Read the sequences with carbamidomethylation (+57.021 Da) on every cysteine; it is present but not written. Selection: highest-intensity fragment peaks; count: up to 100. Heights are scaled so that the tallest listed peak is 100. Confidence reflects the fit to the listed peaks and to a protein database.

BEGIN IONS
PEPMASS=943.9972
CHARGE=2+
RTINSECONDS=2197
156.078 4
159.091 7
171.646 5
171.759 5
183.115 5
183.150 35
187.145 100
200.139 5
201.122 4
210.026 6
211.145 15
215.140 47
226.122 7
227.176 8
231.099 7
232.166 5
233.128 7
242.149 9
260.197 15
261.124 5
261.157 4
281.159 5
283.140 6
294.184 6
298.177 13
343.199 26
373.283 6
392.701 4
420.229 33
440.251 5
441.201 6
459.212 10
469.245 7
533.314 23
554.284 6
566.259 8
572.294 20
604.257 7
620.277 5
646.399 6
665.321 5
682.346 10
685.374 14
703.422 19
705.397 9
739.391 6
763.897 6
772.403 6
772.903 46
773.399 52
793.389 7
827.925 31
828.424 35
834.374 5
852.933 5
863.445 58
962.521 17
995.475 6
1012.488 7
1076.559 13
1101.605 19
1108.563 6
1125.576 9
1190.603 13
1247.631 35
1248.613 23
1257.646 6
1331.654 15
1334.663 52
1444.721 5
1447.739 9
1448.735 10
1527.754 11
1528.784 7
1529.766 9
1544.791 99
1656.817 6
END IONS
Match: TLQPLSGNNVCGLLCIK (confident)
Modifications: only the fixed ones
Calculated monoisotopic mass: 1885.9754 Da
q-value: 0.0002
Order taken from the database: T1-L2, I16-K17
Fragment matches: int LS-18 183.12 | int PL-28 183.15 | a2 187.15 | int LS 201.12 | int PL 211.15 | b2 215.14 | int QP 226.12 | int LL 227.18 | int LQ 242.15 | y2 260.20 | int PLS 298.18 | b3 343.20 | y3 420.23 | b4 440.25 | int PLSGN 469.25 | y4 533.31 | y5 646.40 | y6 703.42 | y14-18(2+) 763.90 | y14(2+) 772.90 | y14(2+)+i 773.40 | y15-18(2+) 827.93 | y15-17(2+) 828.42 | y7 863.45 | y8 962.52 | y9 1076.56 | y10 1190.60 | y11 1247.63 | y12 1334.66 | y13 1447.74 | y13+i 1448.74 | y14-17 1527.75 | y14 1544.79

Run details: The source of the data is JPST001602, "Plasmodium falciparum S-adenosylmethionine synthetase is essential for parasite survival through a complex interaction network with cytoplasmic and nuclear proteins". Peptides were generated by digestion with trypsin. These are HCD spectra.